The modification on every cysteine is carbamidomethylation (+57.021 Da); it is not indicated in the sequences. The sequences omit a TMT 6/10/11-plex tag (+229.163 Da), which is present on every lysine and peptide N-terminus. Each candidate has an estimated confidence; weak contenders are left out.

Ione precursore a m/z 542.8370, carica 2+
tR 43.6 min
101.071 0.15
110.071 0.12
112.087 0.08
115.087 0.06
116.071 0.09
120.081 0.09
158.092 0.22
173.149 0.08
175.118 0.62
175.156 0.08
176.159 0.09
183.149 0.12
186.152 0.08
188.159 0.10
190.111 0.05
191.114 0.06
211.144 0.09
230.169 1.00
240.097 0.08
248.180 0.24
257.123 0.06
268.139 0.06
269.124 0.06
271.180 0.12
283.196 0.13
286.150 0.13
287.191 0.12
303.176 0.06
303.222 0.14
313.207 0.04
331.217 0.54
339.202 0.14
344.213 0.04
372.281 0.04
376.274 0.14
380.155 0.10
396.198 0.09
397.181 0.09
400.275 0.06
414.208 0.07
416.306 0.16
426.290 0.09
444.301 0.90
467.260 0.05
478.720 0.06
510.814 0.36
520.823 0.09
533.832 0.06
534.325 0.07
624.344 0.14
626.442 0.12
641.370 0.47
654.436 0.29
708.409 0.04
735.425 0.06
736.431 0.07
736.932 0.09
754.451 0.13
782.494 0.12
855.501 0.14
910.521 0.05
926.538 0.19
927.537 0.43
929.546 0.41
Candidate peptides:
* TIPIQQR (prob. 95%)
PTMs: only the fixed ones; Share of listed intensity explained: 58%; Backbone bonds with an ion: 5 of 6; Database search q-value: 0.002; From protein: Utrophin (Utrn, E9Q6R7); Protein positions: 1848-1854; Precursor neutral mass: 1083.659 Da
Interpreted peaks: 175.12 (y1), 303.18 (y2), 641.37 (y5), 754.45 (y6), 331.22 (b1), 444.30 (b2), 654.44 (b4), 782.49 (b5), 158.09 (y1-17), 286.15 (y2-17), 414.21 (y3-17), 624.34 (y5-17), 426.29 (b2-18), 303.22 (a1), 416.31 (a2), 626.44 (a4), 533.83 (p-18^2+), 534.33 (p-17^2+), 183.15 (int. IP-28), 211.14 (int. IP), 257.12 (int. QQ), 339.20 (int. PIQ), 467.26 (int. PIQQ), 101.07 (immonium Q), 112.09 (immonium R-17), 230.17 (tag ion)

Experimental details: The analysed material came from Mus musculus. The digesting enzyme was trypsin. Data were collected with HCD fragmentation on Q Exactive Plus.